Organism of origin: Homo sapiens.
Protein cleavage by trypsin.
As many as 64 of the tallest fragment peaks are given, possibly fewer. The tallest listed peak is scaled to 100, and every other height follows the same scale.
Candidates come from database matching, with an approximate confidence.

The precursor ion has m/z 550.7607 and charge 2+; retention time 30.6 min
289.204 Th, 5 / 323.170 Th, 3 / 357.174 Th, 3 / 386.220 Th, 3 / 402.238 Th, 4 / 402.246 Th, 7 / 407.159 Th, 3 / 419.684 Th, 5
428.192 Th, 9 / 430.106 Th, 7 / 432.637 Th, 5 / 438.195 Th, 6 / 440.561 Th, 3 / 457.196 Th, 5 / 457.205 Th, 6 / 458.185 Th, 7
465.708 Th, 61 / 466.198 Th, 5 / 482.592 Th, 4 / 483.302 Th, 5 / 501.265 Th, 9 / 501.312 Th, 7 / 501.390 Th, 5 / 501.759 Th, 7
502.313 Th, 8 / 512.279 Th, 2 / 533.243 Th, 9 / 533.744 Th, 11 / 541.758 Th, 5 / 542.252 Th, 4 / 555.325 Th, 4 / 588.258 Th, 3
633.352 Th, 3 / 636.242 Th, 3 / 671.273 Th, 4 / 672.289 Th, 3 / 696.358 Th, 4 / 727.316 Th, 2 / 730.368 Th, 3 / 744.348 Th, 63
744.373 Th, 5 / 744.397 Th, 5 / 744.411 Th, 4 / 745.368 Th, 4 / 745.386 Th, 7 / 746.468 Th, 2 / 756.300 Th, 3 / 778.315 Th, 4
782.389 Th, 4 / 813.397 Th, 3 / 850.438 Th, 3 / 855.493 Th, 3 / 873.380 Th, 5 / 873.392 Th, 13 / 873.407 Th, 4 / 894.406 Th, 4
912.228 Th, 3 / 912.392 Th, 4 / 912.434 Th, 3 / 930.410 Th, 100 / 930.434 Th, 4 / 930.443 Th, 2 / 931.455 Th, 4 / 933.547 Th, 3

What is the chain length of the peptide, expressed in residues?
Length: 9 residues.

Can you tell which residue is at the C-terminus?
Arginine [R].

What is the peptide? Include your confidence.
  GIGEY[Phospho]VNIR	high, 99%

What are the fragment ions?
402.246 = y3 | 501.312 = y4 | 744.348 = y5 | 873.392 = y6 | 930.410 = y7 | 465.708 = y7^2+ | 357.174 = b4 | 483.302 = y4-H2O | 727.316 = y5-NH3 | 428.192 = y6-H2O^2+ | 912.392 = y7-H2O | 457.196 = y7-NH3^2+ | 541.758 = precursor-H2O^2+ | 542.252 = precursor-NH3^2+

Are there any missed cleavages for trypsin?
Count: 0.

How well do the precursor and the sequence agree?
Expected m/z 550.7604; deviation +0.5 ppm.